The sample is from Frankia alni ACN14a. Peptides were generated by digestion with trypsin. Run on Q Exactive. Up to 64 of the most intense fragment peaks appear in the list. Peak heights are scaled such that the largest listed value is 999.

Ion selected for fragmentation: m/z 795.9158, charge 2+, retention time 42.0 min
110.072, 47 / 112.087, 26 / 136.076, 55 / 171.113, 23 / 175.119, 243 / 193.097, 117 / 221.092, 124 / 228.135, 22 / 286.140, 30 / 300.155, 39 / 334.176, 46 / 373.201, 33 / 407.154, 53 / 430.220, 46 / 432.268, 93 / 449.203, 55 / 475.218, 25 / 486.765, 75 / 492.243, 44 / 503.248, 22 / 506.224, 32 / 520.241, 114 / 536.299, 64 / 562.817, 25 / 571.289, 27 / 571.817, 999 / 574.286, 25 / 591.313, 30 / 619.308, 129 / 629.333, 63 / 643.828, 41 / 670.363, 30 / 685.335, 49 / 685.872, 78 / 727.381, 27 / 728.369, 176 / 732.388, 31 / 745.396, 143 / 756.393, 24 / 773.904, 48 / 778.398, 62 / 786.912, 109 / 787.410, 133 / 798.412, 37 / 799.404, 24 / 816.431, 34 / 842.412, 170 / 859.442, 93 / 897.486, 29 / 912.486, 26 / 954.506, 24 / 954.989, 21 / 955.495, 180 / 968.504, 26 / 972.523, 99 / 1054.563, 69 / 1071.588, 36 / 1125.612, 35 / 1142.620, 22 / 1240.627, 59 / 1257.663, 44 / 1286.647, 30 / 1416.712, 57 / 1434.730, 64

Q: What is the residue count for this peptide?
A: It contains 14 residues.

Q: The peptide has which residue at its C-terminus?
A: Arginine, R.

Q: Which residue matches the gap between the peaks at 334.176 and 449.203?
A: The match is aspartate (D): gap 115.027, residue mass 115.027.

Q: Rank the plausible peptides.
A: GYLDAVINPSETRR
Match confidence: near certain

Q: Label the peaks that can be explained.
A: 175.12 (y1); 432.27 (y3); 745.40 (y6); 859.44 (y7); 430.22 (y7++); 972.52 (y8); 486.77 (y8++); 1071.59 (y9); 536.30 (y9++); 1142.62 (y10); 571.82 (y10++); 1257.66 (y11); 629.33 (y11++); 685.87 (y12++); 221.09 (b2); 334.18 (b3); 449.20 (b4); 520.24 (b5); 619.31 (b6); 732.39 (b7); 1416.71 (b13); 727.38 (y6-H2O); 728.37 (y6-NH3); 842.41 (y7-NH3); 954.51 (y8-H2O); 955.50 (y8-NH3); 1054.56 (y9-NH3); 562.82 (y10-H2O++); 1240.63 (y11-NH3); 193.10 (a2); 492.24 (a5); 591.31 (a6); 786.91 (parent-H2O++); 171.11 (int AV); 228.14 (int IN); 286.14 (int DAV); 300.16 (int LDA); 112.09 (immonium R-NH3); 136.08 (immonium Y); 787.41 (parent-H2O++ isotope)

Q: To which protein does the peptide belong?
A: Propionyl-CoA carboxylase beta chain (PCCase) (Propanoyl-CoA:carbon dioxide ligase) (pcc, Q0RRE6), residues 444 to 457.

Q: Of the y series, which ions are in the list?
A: y1, y3, y6, y7, y8, y9, y10, y11 and y12.